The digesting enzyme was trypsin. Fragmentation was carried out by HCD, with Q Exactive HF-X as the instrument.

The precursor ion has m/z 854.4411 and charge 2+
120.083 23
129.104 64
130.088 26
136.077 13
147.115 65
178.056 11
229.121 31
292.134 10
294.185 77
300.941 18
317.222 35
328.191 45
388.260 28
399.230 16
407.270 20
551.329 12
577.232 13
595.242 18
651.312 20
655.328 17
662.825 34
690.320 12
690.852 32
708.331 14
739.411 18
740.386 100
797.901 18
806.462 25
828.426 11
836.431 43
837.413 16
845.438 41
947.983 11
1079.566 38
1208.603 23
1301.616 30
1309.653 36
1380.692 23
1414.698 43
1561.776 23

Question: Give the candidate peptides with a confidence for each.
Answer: {"LDVATEGTDRNELFK": 0.99}

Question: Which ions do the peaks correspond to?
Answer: Imm-F (120.083); y1-H2O (129.104); y1-NH3 (130.088); y1 (147.115); b2 (229.121); y2 (294.185); b3 (328.191); b4 (399.230); y3 (407.270); b12^2+ (651.312); y11^2+ (655.328); y12^2+ (690.852); y13^2+ (740.386); y14^2+ (797.901); y6 (806.462); p-H2O^2+ (845.438); y9 (1079.566); y10 (1208.603); b12 (1301.616); y11 (1309.653); y12 (1380.692); b13 (1414.698); b14 (1561.776)

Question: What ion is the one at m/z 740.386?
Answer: m/z 740.386 is assigned as y13^2+, that is, the last 13 residues (VATEGTDRNELFK), charge 2+.

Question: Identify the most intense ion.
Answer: That peak, m/z 740.386, is y13^2+: the last 13 residues (VATEGTDRNELFK), charge 2+.

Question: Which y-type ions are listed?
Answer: y1, y2, y3, y6, y9, y10, y11, y12, y13 and y14.

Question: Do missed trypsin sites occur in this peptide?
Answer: 1, C-terminal to R10.